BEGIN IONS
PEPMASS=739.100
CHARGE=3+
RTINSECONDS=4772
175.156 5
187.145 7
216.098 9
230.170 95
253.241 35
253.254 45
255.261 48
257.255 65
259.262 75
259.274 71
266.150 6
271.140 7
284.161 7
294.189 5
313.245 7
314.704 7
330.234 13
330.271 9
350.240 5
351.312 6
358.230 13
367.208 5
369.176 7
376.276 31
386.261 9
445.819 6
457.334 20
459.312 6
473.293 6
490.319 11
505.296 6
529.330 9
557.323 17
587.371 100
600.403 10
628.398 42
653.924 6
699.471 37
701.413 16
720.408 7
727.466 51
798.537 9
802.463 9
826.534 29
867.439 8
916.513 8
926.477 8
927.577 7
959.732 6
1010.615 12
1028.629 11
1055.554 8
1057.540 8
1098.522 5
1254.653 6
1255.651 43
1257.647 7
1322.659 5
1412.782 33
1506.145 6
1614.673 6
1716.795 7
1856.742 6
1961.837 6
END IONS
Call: VK[TMT6plex]NGVVTTISANTNPNK[TMT6plex]
Reliability: 0.99
Also possible: none
Formula: C90[13C]8H169N25[15N]2O30 | Calculated monoisotopic mass: 2214.2738 Da | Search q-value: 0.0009 | From protein: Hemicentin (MGAL_10B047027, A0A8B6FU41) | Residues: 1380-1396 | Observed mass: 2214.278 Da | Order not shown by the fragments: V1-K2, N3-G4, I9-A11
Marked peaks:
376.276	y1
490.319	y2
587.371	y3
294.189	y3++
701.413	y4
802.463	y5
916.513	y6
457.334	b2
628.398	b4
314.704	b4++
727.466	b5
826.534	b6
927.577	b7
1028.629	b8
473.293	y2-NH3
1057.540	y8-NH3
1010.615	b8-H2O
600.403	a4
699.471	a5
798.537	a6
271.140	int NGV
529.330	int K[TMT6plex]NG
230.170	intact tag

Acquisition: The analysed material came from Mytilus galloprovincialis. Sample details: material: oocytes; multiplexed conditions: seawater control, DMSO 1.5 M, ethylene glycol 1.5 M, each cryoprotectant with flash freezing or monitored slow freezing; fraction: 6. Proteins were subjected to digestion with trypsin. Spectra from LTQ Orbitrap Elite.